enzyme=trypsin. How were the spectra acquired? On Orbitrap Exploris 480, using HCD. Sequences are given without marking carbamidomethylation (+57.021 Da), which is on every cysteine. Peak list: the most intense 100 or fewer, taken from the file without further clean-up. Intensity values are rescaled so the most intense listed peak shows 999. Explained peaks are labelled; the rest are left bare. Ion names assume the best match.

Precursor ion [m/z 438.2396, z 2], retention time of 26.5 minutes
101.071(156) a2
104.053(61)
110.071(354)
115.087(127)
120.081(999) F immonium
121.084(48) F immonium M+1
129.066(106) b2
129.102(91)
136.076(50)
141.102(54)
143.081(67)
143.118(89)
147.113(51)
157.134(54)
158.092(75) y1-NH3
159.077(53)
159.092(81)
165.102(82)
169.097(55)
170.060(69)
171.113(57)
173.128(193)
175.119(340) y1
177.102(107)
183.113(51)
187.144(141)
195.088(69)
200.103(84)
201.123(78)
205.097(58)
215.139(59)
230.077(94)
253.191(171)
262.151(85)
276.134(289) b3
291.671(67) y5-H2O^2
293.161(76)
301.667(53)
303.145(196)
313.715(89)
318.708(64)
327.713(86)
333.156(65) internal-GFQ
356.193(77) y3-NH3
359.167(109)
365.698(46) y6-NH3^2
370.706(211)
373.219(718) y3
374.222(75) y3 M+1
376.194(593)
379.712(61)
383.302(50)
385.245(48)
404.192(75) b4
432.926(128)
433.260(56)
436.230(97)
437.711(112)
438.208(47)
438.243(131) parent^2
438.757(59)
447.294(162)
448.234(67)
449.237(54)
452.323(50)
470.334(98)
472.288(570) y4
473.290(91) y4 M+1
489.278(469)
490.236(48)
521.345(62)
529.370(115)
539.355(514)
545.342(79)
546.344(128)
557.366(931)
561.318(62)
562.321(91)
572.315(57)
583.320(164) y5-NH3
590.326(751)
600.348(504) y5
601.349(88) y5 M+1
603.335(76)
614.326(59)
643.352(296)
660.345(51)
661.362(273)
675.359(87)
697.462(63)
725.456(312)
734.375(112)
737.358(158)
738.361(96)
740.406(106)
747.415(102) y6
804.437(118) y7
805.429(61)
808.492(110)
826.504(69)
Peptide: AGFQVPTR
Confidence: almost certain
Modified residues: none | Chemical formula: C39H62N12O11 | Monoisotopic mass: 874.4661 Da | Precursor error: -1.7 ppm | Explained intensity: 32% | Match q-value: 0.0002 | Observed mass: 874.465 Da | Residues the ladder does not order: P6-T7